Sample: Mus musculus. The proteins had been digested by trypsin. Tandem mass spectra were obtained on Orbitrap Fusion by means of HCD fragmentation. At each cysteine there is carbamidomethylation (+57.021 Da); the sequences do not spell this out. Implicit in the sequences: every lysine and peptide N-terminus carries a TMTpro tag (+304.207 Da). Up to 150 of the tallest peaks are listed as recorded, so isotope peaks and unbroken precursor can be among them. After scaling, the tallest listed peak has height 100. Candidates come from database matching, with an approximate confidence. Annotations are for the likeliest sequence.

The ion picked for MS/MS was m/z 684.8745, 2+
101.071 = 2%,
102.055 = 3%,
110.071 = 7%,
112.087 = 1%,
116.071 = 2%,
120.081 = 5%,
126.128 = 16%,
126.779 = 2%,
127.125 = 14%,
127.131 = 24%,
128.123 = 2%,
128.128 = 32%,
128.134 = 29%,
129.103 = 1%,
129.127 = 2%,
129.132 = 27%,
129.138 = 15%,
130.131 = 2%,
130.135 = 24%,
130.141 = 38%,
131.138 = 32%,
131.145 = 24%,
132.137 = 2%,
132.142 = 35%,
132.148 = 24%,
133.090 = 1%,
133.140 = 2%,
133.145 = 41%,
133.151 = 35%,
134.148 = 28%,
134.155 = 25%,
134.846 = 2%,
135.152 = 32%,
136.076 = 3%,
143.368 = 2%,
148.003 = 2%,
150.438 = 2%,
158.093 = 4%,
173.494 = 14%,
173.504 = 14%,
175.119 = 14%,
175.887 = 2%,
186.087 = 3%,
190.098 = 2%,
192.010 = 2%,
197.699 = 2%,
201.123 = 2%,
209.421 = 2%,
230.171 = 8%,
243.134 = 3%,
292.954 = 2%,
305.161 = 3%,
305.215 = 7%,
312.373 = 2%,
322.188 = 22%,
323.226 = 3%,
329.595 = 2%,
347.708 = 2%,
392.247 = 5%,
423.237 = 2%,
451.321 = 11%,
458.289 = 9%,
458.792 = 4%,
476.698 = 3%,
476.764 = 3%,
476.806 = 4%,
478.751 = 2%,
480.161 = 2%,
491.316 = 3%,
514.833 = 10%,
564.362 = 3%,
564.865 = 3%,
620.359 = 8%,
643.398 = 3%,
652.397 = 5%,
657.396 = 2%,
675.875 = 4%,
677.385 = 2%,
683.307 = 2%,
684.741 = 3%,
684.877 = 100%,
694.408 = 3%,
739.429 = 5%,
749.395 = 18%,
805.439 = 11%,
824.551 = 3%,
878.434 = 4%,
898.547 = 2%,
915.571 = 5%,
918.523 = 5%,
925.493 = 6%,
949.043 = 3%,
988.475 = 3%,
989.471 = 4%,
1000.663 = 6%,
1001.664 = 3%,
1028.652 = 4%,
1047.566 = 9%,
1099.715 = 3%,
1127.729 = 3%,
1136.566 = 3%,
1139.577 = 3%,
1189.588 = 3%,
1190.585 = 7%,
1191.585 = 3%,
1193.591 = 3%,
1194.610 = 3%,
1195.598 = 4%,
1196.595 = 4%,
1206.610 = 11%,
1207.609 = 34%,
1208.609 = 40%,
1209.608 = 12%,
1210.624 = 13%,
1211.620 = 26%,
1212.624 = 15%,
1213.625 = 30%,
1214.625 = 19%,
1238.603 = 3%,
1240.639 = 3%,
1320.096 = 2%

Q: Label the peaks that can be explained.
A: 175.119 = y1 +R, 322.188 = y2 +F, 749.395 = y6, 878.434 = y7 +E, 392.247 = b1 +S, 491.316 = b2 +V, 620.359 = b3 +E, 677.385 = b4 +G, 805.439 = b5 +Q, 918.523 = b6 +L, 1047.566 = b7 +E, 158.093 = y1-NH3, 305.161 = y2-NH3, 675.875 = p-H2O²⁺, 684.877 = p²⁺, 101.071 = imm Q, 102.055 = imm E, 112.087 = imm R-NH3, 120.081 = imm F, 305.215 = cleaved tag, 126.128 = reporter, 127.125 = reporter, 127.131 = reporter, 128.123 = reporter, 128.128 = reporter, 128.134 = reporter, 129.127 = reporter, 129.132 = reporter, 129.138 = reporter, 130.131 = reporter, 130.135 = reporter, 130.141 = reporter, 131.138 = reporter, 131.145 = reporter, 132.137 = reporter, 132.142 = reporter, 132.148 = reporter, 133.140 = reporter, 133.145 = reporter, 133.151 = reporter, 134.148 = reporter, 134.155 = reporter, 135.152 = reporter

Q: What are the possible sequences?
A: SVEGQLEFR
Probability: 0.99
Next best: nothing close

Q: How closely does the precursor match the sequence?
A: The calculated m/z is 684.8758, so the error is -1.8 ppm.

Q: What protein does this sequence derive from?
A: Heat shock protein HSP 90-alpha (Hsp90aa1, P07901), residues 331 to 339; it is shared, with other genes numbering 1.

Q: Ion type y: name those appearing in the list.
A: y1, y2, y6 and y7.

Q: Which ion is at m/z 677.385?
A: Assignment for m/z 677.385: b4, i.e. the first 4 residues (SVEG), charge 1+.